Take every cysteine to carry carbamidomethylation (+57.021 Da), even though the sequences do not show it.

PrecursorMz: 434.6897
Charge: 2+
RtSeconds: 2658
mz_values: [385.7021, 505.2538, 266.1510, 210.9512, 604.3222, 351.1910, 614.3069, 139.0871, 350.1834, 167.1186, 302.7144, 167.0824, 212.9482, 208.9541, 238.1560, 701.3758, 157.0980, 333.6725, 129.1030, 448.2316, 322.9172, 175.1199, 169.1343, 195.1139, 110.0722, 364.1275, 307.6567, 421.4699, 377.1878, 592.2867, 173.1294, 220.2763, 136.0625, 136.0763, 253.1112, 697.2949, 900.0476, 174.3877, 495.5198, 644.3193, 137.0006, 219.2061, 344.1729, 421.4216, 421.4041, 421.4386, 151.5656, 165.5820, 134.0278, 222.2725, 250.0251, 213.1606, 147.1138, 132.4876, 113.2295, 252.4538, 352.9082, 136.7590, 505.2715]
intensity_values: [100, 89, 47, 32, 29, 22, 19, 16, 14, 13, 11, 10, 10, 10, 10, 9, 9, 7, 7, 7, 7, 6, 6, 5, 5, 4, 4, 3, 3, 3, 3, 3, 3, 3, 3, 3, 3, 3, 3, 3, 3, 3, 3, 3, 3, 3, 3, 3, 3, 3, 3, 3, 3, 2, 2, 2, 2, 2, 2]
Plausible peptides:
1. S[Phospho]PVGSWR	0.99
PTMs: phosphorylation on S1
Chemical formula: C35H54N11O13P
Monoisotopic mass: 867.3640 Da
Intensity explained: 57%
Bonds covered: 5 of 6
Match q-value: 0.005
Protein's organism: Homo sapiens
Precursor neutral mass: 867.365 Da
Identified fragments:
129.1030	internal-VG-CO
157.0980	internal-VG
167.0824	b(2)-H3PO4
175.1199	y(1)
266.1510	b(3)-H3PO4
344.1729	y(2)-NH3
351.1910	y(6)++
364.1275	b(3)
385.7021	prec-H3PO4++
448.2316	y(3)
505.2538	y(4)
604.3222	y(5)
701.3758	y(6)

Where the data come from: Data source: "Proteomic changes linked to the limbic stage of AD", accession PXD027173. Sample organism: Homo sapiens. Sample conditions: material: brain tissue, perirhinal cortex; clinical group: Alzheimer's disease (Braak stage III-IV); extract: Fe(III)-IMAC phosphopeptide enrichment. For digestion, trypsin was used. Measured on Q Exactive HF (HCD).